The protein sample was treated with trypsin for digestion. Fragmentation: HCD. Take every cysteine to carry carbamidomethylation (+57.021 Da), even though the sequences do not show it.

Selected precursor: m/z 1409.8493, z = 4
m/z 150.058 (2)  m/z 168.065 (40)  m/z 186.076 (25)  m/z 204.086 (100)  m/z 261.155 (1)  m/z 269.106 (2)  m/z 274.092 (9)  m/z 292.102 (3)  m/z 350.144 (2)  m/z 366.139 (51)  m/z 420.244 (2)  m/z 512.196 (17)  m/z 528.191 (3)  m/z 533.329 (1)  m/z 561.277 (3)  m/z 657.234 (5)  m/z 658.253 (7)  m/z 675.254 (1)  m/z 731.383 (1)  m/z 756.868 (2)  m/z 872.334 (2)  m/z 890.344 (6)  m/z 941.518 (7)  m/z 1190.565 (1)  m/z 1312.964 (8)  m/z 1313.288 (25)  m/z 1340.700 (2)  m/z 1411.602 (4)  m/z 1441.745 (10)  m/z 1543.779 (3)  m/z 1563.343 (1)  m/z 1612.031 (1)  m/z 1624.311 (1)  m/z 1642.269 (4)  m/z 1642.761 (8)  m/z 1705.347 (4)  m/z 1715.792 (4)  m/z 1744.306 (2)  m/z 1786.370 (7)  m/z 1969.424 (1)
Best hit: unassigned
Neutral mass: 5635.368 Da